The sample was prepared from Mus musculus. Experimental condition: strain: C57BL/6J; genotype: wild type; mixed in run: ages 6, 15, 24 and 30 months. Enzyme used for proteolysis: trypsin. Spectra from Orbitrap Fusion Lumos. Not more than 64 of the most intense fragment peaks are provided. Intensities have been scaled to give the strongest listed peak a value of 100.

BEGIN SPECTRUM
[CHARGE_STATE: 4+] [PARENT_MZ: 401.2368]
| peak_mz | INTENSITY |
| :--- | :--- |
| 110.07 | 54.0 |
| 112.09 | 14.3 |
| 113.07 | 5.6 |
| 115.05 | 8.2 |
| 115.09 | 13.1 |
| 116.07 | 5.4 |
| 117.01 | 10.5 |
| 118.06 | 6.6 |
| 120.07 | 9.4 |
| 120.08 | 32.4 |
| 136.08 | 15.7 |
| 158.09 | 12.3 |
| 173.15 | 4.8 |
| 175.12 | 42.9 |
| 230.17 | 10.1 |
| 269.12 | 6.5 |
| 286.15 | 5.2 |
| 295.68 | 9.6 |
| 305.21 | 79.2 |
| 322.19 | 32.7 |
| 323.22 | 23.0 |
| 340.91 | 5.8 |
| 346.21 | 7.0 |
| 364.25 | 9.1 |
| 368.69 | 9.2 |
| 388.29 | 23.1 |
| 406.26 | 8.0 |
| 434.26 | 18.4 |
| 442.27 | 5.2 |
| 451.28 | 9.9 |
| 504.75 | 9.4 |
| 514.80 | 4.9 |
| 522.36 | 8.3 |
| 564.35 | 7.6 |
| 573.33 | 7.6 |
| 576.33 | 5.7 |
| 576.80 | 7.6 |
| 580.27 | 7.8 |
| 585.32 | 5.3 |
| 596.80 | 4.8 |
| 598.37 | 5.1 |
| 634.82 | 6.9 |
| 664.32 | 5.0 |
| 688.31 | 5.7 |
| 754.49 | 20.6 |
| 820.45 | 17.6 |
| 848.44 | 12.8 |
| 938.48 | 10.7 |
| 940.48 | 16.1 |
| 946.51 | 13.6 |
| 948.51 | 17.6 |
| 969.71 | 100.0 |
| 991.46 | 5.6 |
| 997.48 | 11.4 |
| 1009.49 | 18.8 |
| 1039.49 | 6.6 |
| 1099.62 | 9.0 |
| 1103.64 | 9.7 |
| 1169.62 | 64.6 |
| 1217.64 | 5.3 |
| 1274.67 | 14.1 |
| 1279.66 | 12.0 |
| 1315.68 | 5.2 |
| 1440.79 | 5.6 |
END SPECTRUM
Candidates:
1) (tmtpro)-EREEFRK(tmtpro) | fairly confident
PTMs: a TMTpro tag on the N-terminus and a TMTpro tag on K7; Formula: C58[13C]14H118N16[15N]4O20; Monoisotopic mass: 1600.9182 Da; Share of listed intensity explained: 24%; Bond coverage: 4 of 6; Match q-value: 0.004; Neutral mass: 1600.918 Da; Order not fixed by the main ion series: F5-K7
Fragment assignments:
754.49	y3 +FRK(tmtpro)
442.27	y4^2 +E
434.26	b1 +(tmtpro)-E
295.68	b2^2 +R
848.44	b4 +EE
576.33	y6-17^2
573.33	b2-17
406.26	a1
820.45	a4
112.09	immonium R-17
120.08	immonium F
305.21	whole tag